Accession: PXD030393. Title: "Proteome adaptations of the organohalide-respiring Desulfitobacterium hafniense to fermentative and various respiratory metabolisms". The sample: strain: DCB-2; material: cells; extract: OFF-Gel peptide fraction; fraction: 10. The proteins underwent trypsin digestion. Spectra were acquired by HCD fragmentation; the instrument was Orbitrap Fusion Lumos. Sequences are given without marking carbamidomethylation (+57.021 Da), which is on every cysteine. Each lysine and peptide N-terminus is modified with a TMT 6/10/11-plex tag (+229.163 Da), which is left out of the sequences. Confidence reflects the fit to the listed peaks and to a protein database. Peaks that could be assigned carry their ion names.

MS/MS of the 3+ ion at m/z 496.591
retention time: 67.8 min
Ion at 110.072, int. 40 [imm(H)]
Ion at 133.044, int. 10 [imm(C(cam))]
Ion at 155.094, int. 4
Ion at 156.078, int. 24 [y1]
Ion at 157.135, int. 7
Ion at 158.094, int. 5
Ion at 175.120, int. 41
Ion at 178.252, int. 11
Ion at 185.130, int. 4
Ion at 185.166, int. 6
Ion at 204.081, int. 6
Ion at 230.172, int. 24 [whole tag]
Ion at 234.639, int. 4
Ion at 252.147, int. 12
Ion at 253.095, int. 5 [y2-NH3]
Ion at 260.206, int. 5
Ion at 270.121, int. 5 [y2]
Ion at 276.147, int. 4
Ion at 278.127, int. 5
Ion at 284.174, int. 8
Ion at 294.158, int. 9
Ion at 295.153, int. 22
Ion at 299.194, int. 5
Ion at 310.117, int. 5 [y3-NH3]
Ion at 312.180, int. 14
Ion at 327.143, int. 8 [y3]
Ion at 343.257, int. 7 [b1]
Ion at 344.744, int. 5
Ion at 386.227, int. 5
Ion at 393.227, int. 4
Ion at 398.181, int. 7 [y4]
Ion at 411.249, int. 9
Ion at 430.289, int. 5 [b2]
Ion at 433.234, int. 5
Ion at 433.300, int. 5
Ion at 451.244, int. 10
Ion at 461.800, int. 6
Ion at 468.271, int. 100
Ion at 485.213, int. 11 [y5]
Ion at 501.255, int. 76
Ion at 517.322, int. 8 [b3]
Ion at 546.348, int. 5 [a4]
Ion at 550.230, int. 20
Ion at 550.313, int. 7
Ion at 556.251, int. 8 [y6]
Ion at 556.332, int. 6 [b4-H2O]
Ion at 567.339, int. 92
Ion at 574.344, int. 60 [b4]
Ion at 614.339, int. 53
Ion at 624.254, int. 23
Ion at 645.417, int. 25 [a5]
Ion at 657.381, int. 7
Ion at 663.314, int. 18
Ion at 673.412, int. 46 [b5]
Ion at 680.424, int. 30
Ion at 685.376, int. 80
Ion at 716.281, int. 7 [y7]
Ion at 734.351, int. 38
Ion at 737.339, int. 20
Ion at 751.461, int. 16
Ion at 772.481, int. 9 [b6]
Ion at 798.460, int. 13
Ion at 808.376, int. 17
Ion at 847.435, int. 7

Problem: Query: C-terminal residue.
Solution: H, histidine.

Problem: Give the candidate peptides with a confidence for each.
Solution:
#1 LSSGVVCASAGNH (prob. 99%)

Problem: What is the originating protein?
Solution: L-threonine dehydratase (ilvA, B8FYH6), residues 69 to 81.

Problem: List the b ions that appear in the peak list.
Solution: b1, b2, b3, b4, b5 and b6.

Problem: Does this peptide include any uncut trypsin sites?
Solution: The peptide contains none.